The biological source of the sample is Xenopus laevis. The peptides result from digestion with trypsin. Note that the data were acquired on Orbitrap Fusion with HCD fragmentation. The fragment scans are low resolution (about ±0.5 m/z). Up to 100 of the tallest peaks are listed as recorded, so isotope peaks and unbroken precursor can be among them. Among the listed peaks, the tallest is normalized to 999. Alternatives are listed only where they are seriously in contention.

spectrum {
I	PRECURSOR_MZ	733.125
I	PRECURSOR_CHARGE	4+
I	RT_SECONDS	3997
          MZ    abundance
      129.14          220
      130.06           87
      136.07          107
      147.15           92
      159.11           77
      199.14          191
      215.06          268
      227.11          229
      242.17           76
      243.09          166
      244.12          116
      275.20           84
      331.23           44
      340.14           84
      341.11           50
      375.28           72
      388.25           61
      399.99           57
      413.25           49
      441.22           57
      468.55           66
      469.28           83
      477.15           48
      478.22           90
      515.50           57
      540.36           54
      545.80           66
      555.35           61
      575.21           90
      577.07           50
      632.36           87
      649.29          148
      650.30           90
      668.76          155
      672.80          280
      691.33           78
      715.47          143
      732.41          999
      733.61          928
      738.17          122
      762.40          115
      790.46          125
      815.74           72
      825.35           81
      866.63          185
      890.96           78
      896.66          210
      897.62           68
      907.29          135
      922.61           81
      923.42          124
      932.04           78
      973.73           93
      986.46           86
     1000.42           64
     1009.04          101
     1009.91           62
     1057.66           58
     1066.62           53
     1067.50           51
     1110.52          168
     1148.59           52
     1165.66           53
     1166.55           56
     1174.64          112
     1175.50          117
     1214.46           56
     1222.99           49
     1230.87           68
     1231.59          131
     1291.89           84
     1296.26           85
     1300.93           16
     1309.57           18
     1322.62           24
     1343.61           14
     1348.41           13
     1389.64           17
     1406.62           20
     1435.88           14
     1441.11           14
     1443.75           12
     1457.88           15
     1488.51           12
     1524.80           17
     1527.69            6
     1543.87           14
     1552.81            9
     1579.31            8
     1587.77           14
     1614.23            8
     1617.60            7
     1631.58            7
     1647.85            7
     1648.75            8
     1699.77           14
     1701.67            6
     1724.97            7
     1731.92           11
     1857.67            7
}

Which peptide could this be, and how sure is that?
IEPELESDATITSHDGSTNGLINFIKK - confident, 99%

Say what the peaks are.
129.14  y1-H2O or y2-H2O++
147.15  y1
215.06  a2
243.09  b2
275.20  y2
340.14  b3
388.25  y3
441.22  a4
469.28  b4
515.50  y14+++
649.29  y5
762.40  y6
815.74  y15++
866.63  y16++
896.66  y25+++
923.42  y17++
973.73  y18++
1009.04  y19++
1057.66  y20-H2O++
1066.62  y20++
1110.52  y21++
1165.66  y22-H2O++
1174.64  y22++
1231.59  y23++
1291.89  y12
1389.64  y13-NH3
1406.62  y13
1543.87  y14
1731.92  y16

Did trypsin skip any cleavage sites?
1; cleavage was missed after K26.

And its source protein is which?
Glucose-6-phosphate isomerase (gpi.S, Q6GP33), residues 524 to 550.